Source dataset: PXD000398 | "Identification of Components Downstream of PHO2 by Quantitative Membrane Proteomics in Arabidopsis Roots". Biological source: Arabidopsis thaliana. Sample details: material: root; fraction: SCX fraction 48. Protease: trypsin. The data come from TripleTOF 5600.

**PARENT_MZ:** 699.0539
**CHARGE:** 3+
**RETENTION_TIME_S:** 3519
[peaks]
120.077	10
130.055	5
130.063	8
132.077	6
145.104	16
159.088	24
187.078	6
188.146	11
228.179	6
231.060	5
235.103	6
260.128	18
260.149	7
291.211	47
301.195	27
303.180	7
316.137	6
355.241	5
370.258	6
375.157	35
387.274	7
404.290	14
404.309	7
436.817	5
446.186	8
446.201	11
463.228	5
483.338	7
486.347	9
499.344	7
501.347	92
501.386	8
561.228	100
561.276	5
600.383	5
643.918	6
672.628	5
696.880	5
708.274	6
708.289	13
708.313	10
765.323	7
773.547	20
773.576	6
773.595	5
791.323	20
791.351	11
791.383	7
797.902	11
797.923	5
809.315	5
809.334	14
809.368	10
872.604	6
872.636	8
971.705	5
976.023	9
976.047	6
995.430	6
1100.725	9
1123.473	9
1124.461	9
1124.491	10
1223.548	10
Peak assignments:
- y1 +K[+144.1021], 291.211
- y3 +PL, 501.347
- y4 +K[+144.1021], 773.547
- y4++, 387.274
- y5 +V, 872.604
- y5++, 436.817
- y6++ +V, 486.347
- y7 +E, 1100.725
- y8++ +W, 643.918
- b2 +[+144.1021]-DD, 375.157
- b3 +A, 446.201
- b4 +D, 561.228
- b5 +F, 708.289
- b6 +T, 809.334
- b7 +W, 995.430
- b8 +E, 1124.461
- b9 +V, 1223.548
- b11++ +VK[+144.1021], 797.902
- y3-H2O, 483.338
- b6-H2O, 791.323
- int. K[+144.1021]P, 370.258
- int. EVVK[+144.1021], 600.383
Proposed peptide: [+144.1021]-DDADFTWEVVK[+144.1021]PLK[+144.1021]
Reliability: 0.99
PTMs: an iTRAQ 4-plex tag on the N-terminus, an iTRAQ 4-plex tag on K11 and an iTRAQ 4-plex tag on K14
Molecular formula: C89[13C]9H151N20[15N]3O27
Precursor error: +1.7 ppm
Cleavages seen: 11 of 13
Residues whose order the peaks leave open: D1-D2, P12-L13